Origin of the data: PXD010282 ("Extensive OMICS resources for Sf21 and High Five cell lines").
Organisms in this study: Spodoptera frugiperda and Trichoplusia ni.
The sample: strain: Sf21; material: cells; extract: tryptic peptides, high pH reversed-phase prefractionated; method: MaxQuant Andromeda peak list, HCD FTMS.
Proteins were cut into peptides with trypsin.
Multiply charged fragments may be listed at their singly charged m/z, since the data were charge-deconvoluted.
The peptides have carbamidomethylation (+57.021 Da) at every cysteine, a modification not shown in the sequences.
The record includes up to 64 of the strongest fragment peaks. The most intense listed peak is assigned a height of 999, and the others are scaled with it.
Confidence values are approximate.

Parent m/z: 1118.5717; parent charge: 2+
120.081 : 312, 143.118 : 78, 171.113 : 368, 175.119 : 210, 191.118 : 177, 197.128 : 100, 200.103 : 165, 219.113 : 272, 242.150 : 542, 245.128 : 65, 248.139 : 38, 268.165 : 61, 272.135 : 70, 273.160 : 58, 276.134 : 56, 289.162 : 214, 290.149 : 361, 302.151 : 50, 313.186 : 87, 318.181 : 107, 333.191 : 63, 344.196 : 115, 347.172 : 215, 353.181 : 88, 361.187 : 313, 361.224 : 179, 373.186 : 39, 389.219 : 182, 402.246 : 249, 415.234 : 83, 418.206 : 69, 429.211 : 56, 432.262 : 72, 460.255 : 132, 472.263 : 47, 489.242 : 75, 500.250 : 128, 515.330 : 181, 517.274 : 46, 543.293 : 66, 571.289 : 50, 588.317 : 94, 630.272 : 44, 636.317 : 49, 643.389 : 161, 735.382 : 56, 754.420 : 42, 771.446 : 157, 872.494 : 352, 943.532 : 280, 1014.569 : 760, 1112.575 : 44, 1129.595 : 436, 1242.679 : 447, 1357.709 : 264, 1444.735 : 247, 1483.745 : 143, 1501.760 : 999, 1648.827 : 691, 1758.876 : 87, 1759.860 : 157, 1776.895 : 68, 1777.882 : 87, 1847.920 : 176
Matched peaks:
- y1 +R, 175.119
- y2 +N, 289.162
- y3 +L, 402.246
- y4 +L, 515.330
- y5 +Q, 643.389
- y6 +Q, 771.446
- y7 +T, 872.494
- y8 +A, 943.532
- y9 +A, 1014.569
- y10 +D, 1129.595
- y11 +L, 1242.679
- y12 +D, 1357.709
- y13 +S, 1444.735
- y14 +G, 1501.760
- y15 +F, 1648.827
- y16 +Q, 1776.895
- y17 +A, 1847.920
- b2 +VA, 171.113
- b3 +A, 242.150
- b4 +F, 389.219
- b5 +A, 460.255
- b6 +Q, 588.317
- b7 +F, 735.382
- y2-NH3, 272.135
- y6-NH3, 754.420
- y10-NH3, 1112.575
- y14-H2O, 1483.745
- y16-H2O, 1758.876
- y16-NH3, 1759.860
- b6-NH3, 571.289
- a2, 143.118
- a4, 361.224
- a5, 432.262
- internal AF-CO, 191.118
- internal AQ, 200.103
- internal AF, 219.113
- internal QF-CO, 248.139
- internal QF, 276.134
- internal AAF, 290.149
- internal FAQ, 347.172
- internal AAFA, 361.187
- internal AFAQ, 418.206
- internal ATQQ, 429.211
- F immonium, 120.081
Interpretation: VAAFAQFGSDLDAATQQLLNR
Estimated confidence: 99%
PTMs: none
Calculated mass: 2235.1284 Da
Intensity explained: 88%
Bonds covered: 19 of 20
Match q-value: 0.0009
Precursor neutral mass: 2235.129 Da
Cleavage: one end was not made by the enzyme
Residues the ladder does not order: V1-A2